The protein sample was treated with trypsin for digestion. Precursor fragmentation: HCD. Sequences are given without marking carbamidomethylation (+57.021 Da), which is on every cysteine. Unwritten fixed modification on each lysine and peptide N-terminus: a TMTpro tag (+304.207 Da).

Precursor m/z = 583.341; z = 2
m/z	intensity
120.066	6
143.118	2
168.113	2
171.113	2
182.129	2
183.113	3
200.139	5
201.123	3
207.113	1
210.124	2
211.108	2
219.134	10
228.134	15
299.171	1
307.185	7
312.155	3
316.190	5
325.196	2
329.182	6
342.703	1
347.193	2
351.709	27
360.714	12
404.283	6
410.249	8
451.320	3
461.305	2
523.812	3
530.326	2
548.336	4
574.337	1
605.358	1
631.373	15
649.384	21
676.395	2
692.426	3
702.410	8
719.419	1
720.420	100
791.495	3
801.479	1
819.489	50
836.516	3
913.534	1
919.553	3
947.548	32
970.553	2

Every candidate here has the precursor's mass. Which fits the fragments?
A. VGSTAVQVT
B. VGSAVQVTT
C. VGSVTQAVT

Select A (VGSTAVQVT). Series b and y, matched ions: 10 for A, 4 for B and 6 for C.

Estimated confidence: very strong
Marked peaks: [(720.420, "b5"), (819.489, "b6"), (947.548, "b7"), (649.384, "b4"), (228.134, "internal VQ"), (631.373, "b4-H2O"), (219.134, "y2"), (702.410, "b5-H2O"), (120.066, "y1"), (404.283, "b1"), (329.182, "y3-H2O"), (200.139, "internal VQ-CO"), (548.336, "b3"), (692.426, "a5"), (201.123, "y2-H2O"), (791.495, "a6"), (919.553, "a7"), (461.305, "b2"), (347.193, "y3"), (143.118, "internal AV-CO"), (530.326, "b3-H2O"), (171.113, "internal AV"), (801.479, "b6-H2O"), (574.337, "p-H2O++"), (299.171, "internal AVQ")]